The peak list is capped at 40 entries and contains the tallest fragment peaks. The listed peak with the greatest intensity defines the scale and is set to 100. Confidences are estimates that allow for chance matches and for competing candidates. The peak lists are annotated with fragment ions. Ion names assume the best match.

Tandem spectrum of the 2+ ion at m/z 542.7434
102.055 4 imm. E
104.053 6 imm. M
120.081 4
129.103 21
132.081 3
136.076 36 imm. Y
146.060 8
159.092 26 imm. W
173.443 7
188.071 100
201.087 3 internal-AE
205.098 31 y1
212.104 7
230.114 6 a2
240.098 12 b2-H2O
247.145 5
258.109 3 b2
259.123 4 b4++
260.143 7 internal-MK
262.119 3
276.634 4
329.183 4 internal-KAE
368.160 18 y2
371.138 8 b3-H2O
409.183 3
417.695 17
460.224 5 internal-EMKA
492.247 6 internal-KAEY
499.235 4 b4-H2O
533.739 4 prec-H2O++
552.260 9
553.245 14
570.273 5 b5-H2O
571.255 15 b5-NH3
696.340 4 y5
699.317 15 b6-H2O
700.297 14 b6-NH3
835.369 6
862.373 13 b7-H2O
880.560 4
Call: QEMKAEYW (very strong, 99%)
Monoisotopic mass: 1083.4695 Da
Error: +2.5 ppm
Share of listed intensity explained: 54%
Bonds covered: 5 of 7
Order taken from the database: Q1-E2, A5-E6

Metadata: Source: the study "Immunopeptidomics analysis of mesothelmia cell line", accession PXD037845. The biological material was derived from Homo sapiens. Digestion protocol: none (no protease). Analysis was carried out on Orbitrap Fusion.